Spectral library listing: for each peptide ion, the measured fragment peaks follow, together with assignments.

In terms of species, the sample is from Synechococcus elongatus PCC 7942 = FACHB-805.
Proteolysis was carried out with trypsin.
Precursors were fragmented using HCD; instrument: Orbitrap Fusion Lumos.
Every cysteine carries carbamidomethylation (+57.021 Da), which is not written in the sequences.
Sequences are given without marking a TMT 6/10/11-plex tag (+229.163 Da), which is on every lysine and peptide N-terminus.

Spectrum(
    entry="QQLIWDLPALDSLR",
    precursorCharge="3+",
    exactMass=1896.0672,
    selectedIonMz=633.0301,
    peaks=[(110.071, 5), (116.071, 4), (120.081, 14), (132.081, 4), (136.076, 9), (141.102, 13, "int(PA-CO)"), (143.118, 20), (158.092, 4, "y1-NH3"), (159.076, 5), (159.092, 53, "Imm-W"), (169.097, 17, "int(PA)"), (170.060, 3), (175.119, 22, "y1"), (187.087, 3), (201.123, 7, "int(SL)"), (229.118, 3, "int(DL)"), (229.650, 5), (230.170, 13, "whole tag"), (243.648, 7), (255.145, 3), (256.202, 9), (271.177, 3, "y2-NH3"), (282.181, 4, "int(LPA)"), (285.087, 22), (300.189, 6), (302.113, 15, "int(WD)"), (330.234, 3, "a1"), (353.218, 4), (358.228, 17, "b1"), (375.235, 29, "y3"), (375.256, 8), (386.221, 17, "y7++"), (397.208, 8, "int(DLPA)"), (415.198, 3, "int(IWD)"), (449.771, 6), (458.293, 6, "a2"), (473.235, 4, "y4-NH3"), (484.240, 3, "int(PALDS)"), (486.287, 62, "b2"), (490.261, 12, "y4"), (571.377, 12, "a3"), (593.312, 3, "y10++"), (599.372, 69, "b3"), (600.292, 7), (603.346, 18, "y5"), (615.328, 3), (670.390, 3), (674.383, 28, "y6"), (684.459, 6, "a4"), (712.455, 54, "b4"), (753.423, 3, "y7-H2O"), (754.409, 6, "y7-NH3"), (771.436, 100, "y7"), (783.473, 5), (805.449, 4), (806.451, 6), (884.515, 13, "y8"), (898.531, 3, "b5"), (983.588, 16), (999.547, 13, "y9"), (1013.561, 42, "b6"), (1096.674, 4), (1126.639, 3, "b7"), (1185.624, 12, "y10")]
)
Confidence: 99%

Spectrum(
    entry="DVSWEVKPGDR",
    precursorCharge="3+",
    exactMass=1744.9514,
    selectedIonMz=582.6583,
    peaks=[(110.071, 11), (112.087, 8, "Imm-R-NH3"), (116.071, 6), (120.081, 9), (136.076, 12), (158.093, 8, "y1-NH3"), (159.092, 19, "Imm-W"), (173.150, 6), (175.119, 84, "y1"), (188.160, 6), (230.171, 78, "whole tag"), (270.109, 5, "int(PGD)"), (273.213, 8), (301.208, 7), (330.271, 7), (345.197, 28, "b1"), (376.276, 19), (384.188, 5), (386.260, 5), (416.235, 22), (416.271, 6, "a2"), (427.194, 23, "y4-NH3"), (444.221, 41, "y4"), (444.264, 10, "b2"), (450.777, 19, "y6++"), (457.334, 6), (491.302, 6), (515.300, 5, "y7++"), (525.314, 5), (531.298, 20, "b3"), (562.342, 7), (576.654, 10, "precursor-H2O+++"), (602.313, 6), (608.340, 6, "y8++"), (637.879, 12), (651.377, 6), (651.880, 47, "b7++"), (673.354, 5), (701.389, 20, "y10++"), (717.374, 12, "b4"), (748.419, 11), (758.903, 11), (759.404, 13), (785.920, 5), (786.425, 39, "b10++"), (787.912, 6), (788.374, 12), (793.429, 7), (793.931, 16), (794.424, 26), (794.921, 84), (795.423, 100), (801.480, 6, "y5"), (806.387, 5), (846.421, 22, "b5"), (863.446, 8), (945.490, 6, "b6"), (962.514, 6), (1005.520, 27), (1008.531, 20), (1145.621, 6), (1414.713, 5), (1431.704, 10), (1435.729, 6)]
)
Confidence: 99%

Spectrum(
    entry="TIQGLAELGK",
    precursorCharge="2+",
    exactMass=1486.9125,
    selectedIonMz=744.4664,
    peaks=[(138.055, 4), (173.093, 6), (173.150, 8), (175.119, 10), (175.157, 6), (176.160, 6), (186.154, 5), (188.160, 6), (230.171, 100, "whole tag"), (237.091, 7), (242.151, 3, "int(IQ)"), (273.213, 5), (287.193, 6), (299.172, 3, "int(IQG)"), (301.209, 4), (303.224, 13, "a1"), (315.260, 4), (330.271, 3), (331.219, 42, "b1"), (343.255, 9), (358.230, 6), (376.277, 16, "y1"), (416.309, 10, "a2"), (433.299, 26, "y2"), (444.303, 24, "b2"), (544.368, 5, "a3"), (546.383, 18, "y3"), (553.393, 4), (572.363, 18, "b3"), (629.384, 13, "b4"), (654.441, 4), (675.426, 11, "y4"), (713.428, 39), (714.481, 5, "a5"), (722.453, 3), (735.461, 7, "precursor-H2O++"), (735.959, 9, "precursor-NH3++"), (738.421, 3), (741.473, 3), (742.469, 13, "b5"), (746.460, 25, "y5"), (746.939, 10), (813.506, 10, "b6"), (859.547, 5, "y6"), (869.533, 3), (916.569, 17, "y7"), (940.570, 4), (942.548, 14, "b7"), (983.573, 4), (985.589, 5), (1027.603, 3, "y8-NH3"), (1044.629, 10, "y8"), (1055.633, 6, "b8"), (1068.627, 3), (1157.717, 7, "y9"), (1258.762, 5), (1268.722, 5), (1269.724, 6), (1315.792, 3), (1329.795, 3), (1330.799, 20), (1331.801, 23), (1332.807, 27), (1335.796, 3)]
)
Confidence: 99%

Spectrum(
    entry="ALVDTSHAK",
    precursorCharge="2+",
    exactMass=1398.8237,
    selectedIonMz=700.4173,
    peaks=[(110.071, 9, "Imm-H"), (133.043, 7), (155.126, 3), (156.123, 6), (158.136, 7), (173.150, 7), (175.119, 8), (175.157, 3), (176.160, 8), (186.153, 4), (188.160, 5), (229.167, 3), (230.171, 100, "whole tag"), (269.125, 4), (271.177, 3), (273.213, 22, "a1"), (300.205, 2), (301.208, 50, "b1"), (321.120, 3), (330.270, 3), (343.255, 5), (358.229, 4), (376.276, 35, "y1"), (386.297, 13, "a2"), (412.129, 4), (414.292, 42, "b2"), (447.313, 40, "y2"), (471.314, 2), (485.366, 6, "a3"), (502.283, 3), (513.360, 21, "b3"), (550.320, 3, "y8++"), (584.372, 20, "y3"), (615.324, 3), (621.856, 4), (622.862, 6), (628.388, 46, "b4"), (630.360, 4), (671.405, 17, "y4"), (678.407, 4), (685.409, 3), (691.415, 10, "precursor-H2O++"), (729.435, 11, "b5"), (758.497, 3), (772.452, 32, "y5"), (788.472, 3, "a6"), (798.461, 5, "b6-H2O"), (816.467, 19, "b6"), (870.458, 3, "y6-NH3"), (887.479, 27, "y6"), (925.532, 6, "a7"), (935.514, 4, "b7-H2O"), (953.527, 14, "b7"), (986.548, 16, "y7"), (1024.565, 9, "b8"), (1042.574, 5), (1099.633, 13, "y8"), (1170.669, 12), (1224.687, 6), (1227.697, 5), (1241.708, 15), (1242.705, 53), (1244.715, 46), (1245.716, 46)]
)
Confidence: 99%

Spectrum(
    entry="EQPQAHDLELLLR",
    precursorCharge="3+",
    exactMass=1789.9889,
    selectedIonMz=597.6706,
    peaks=[(110.071, 100, "Imm-H"), (112.087, 5, "Imm-R-NH3"), (115.087, 19), (116.071, 7), (120.081, 14), (136.076, 12), (145.097, 7), (158.093, 8, "y1-NH3"), (175.119, 56, "y1"), (181.108, 10, "int(AH-CO)"), (209.104, 6, "int(AH)"), (226.119, 13, "int(QP)"), (230.114, 9), (230.142, 6), (230.170, 28, "whole tag"), (243.134, 5, "int(LE)"), (253.093, 16, "int(HD)"), (271.177, 11, "y2-NH3"), (288.203, 7, "y2"), (301.178, 11), (321.155, 8), (324.130, 5, "int(AHD)"), (331.218, 8, "a1"), (356.694, 6), (358.161, 6, "int(DLE)"), (359.213, 20, "b1"), (368.230, 12), (376.240, 10), (376.275, 8), (401.287, 7, "y3"), (434.240, 5), (446.747, 7), (447.248, 9), (459.277, 7, "a2"), (460.743, 9, "b6++"), (471.246, 5, "int(DLEL)"), (487.272, 96, "b2"), (504.795, 19, "y8++"), (509.745, 5, "b7-NH3++"), (514.372, 16, "y4"), (518.257, 31, "b7++"), (574.798, 6, "b8++"), (575.300, 6, "b8++ iso1"), (575.667, 9), (580.276, 5), (584.328, 7, "b3"), (591.997, 7, "precursor-NH3+++"), (601.351, 9), (639.320, 18, "b9++"), (643.414, 19, "y5"), (684.390, 12, "a4"), (695.861, 7, "b10++"), (696.362, 7, "b10++ iso1"), (712.383, 35, "b4"), (755.426, 14, "a5"), (756.497, 40, "y6"), (766.391, 7, "b5-NH3"), (783.420, 38, "b5"), (864.465, 6), (871.525, 63, "y7"), (1008.585, 20, "y8"), (1038.523, 7), (1079.621, 14, "y9"), (1304.727, 6, "y11")]
)
Confidence: 99%